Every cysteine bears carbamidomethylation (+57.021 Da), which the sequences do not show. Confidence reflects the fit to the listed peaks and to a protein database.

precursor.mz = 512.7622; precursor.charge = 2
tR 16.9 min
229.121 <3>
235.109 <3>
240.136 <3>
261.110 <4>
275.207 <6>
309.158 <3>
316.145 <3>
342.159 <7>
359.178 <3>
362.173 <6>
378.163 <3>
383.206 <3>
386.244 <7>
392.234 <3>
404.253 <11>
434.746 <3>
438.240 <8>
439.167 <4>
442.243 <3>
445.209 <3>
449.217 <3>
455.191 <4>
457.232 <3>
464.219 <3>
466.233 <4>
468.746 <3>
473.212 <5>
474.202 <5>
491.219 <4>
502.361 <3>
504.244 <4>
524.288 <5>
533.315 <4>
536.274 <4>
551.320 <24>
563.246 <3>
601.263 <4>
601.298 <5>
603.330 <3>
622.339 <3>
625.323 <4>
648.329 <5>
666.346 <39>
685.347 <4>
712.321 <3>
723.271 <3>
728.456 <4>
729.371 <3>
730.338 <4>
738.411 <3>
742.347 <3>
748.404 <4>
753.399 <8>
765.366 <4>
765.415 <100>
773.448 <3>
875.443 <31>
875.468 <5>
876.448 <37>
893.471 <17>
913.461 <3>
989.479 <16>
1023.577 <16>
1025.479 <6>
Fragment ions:
| m/z | ion |
|---|---|
| 275.207 | y2 +KK |
| 404.253 | y3 +E |
| 551.320 | y4 +F |
| 666.346 | y5 +D |
| 765.415 | y6 +V |
| 383.206 | y6++ |
| 893.471 | y7 +Q |
| 359.178 | b3 +MQV |
| 474.202 | b4 +D |
| 386.244 | y3-H2O |
| 533.315 | y4-H2O |
| 648.329 | y5-H2O |
| 875.468 | y7-H2O |
| 876.448 | y7-NH3 |
| 438.240 | y7-H2O++ |
| 504.244 | p-NH3++ |
| 362.173 | int VDF |
Plausible peptides:
1) MQVDFEKK: 0.99
Mods: none; Chemical formula: C45H73N11O14S; Calculated monoisotopic mass: 1023.5059 Da; Bonds covered: 6 of 7; Order not fixed by the main ion series: none

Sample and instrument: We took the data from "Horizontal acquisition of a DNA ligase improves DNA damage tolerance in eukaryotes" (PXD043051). Taxon: Adineta vaga. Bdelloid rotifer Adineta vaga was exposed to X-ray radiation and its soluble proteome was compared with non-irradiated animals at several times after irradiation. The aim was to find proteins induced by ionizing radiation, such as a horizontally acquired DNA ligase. Sample conditions: material: whole animal soluble protein extract. Enzyme used for proteolysis: trypsin. Spectra were acquired on timsTOF Pro.